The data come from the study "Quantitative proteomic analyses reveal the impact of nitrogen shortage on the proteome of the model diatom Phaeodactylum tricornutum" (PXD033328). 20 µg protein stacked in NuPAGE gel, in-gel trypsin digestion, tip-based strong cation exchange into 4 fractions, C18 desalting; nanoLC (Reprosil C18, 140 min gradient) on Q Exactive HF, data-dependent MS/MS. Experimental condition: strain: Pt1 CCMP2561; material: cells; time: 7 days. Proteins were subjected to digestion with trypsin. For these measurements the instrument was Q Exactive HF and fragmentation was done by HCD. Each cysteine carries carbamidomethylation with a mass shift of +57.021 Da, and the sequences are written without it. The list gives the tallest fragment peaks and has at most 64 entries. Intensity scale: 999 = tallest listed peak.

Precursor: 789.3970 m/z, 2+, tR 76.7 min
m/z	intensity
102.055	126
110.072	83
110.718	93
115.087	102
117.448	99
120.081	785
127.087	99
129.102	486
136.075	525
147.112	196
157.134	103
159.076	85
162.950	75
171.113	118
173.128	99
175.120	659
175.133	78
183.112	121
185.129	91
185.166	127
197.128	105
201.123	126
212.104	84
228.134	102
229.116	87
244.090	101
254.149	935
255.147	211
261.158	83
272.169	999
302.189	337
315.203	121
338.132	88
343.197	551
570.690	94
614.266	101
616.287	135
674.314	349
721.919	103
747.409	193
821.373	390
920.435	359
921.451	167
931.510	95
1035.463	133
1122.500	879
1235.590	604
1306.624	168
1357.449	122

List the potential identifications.
ASLAISDVFSGEEPR
Posterior probability: 0.99

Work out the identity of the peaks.
175.12 is y1; 272.17 is y2; 674.31 is y6; 821.37 is y7; 920.44 is y8; 1035.46 is y9; 1122.50 is y10; 1235.59 is y11; 159.08 is b2; 343.20 is b4; 1306.62 is b13; 255.15 is y2-NH3; 254.15 is b3-H2O; 315.20 is a4; 157.13 is int. LA-CO; 173.13 is int. SL-CO; 183.11 is int. SL-H2O; 185.13 is int. LA; 201.12 is int. SL; 102.06 is E immonium; 120.08 is F immonium

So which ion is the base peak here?
m/z 272.169 is assigned as y2, that is, the last 2 residues (PR), charge 1+.